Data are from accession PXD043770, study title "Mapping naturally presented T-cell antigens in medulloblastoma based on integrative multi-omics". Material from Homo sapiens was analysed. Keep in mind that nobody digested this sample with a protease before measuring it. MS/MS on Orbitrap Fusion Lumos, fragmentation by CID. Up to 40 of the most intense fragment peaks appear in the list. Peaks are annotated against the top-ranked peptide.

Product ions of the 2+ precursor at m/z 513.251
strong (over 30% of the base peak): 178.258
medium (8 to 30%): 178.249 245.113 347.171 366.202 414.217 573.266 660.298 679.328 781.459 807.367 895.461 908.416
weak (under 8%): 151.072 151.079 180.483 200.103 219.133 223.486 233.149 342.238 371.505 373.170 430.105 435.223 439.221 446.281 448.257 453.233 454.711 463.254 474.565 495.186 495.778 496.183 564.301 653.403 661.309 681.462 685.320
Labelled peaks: {"b(2)": 200.10, "y(2)": 219.13, "b(3)": 347.17, "y(3)": 366.20, "y(4)-18": 435.22, "y(4)": 453.23, "b(5)": 573.27, "b(6)": 660.30, "y(6)": 679.33, "b(7)": 807.37, "b(8)": 908.42}
First choice: AQFPESFTV
Match probability: 99%
Elemental formula: C48H68N10O15
Monoisotopic mass: 1024.4866 Da
Explained intensity: 36%
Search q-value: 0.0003
Protein's organism: Homo sapiens
Measured neutral mass: 1024.487 Da
Residues whose order the peaks leave open: A1-Q2, P4-E5